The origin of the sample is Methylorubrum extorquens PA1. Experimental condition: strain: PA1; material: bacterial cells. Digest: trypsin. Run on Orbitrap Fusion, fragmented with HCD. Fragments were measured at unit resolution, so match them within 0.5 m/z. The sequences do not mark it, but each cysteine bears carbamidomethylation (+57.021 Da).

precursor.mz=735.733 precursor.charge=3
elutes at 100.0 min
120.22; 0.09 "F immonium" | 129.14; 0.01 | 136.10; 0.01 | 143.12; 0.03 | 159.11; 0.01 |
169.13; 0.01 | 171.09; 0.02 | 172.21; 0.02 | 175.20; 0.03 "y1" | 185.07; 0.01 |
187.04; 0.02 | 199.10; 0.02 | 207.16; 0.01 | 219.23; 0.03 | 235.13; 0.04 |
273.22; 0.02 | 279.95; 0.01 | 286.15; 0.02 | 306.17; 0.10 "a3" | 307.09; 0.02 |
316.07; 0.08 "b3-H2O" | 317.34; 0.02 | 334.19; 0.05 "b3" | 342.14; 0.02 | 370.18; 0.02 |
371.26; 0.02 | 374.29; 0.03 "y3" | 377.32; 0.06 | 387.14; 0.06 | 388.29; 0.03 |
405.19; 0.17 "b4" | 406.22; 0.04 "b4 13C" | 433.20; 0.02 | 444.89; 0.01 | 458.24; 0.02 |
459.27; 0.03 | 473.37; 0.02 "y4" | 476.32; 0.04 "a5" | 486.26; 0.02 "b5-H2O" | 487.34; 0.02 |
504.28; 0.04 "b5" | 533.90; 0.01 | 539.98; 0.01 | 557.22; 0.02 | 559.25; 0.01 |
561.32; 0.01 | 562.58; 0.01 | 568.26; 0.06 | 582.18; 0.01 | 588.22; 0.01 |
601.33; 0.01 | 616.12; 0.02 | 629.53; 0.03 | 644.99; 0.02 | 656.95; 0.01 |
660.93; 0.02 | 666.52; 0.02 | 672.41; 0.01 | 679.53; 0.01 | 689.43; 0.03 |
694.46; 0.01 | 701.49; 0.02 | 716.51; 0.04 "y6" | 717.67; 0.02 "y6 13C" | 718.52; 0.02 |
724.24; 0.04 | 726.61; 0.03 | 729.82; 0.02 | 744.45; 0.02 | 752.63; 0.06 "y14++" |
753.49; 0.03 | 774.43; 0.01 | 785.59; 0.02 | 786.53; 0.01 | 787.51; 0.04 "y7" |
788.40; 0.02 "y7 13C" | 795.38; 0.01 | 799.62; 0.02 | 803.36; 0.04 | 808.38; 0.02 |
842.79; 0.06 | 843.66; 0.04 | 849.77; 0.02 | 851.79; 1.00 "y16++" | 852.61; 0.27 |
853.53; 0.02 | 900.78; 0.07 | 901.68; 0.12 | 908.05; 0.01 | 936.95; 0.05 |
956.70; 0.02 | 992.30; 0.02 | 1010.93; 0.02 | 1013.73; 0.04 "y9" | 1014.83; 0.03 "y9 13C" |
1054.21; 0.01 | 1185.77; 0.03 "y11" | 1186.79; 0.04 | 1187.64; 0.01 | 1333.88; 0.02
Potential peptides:
1. VSFAVPTGNFGDILAGWVAKR 0.99
Molecular formula: C103H157N27O27
Monoisotopic mass: 2204.1742 Da
Observed mass: 2204.177 Da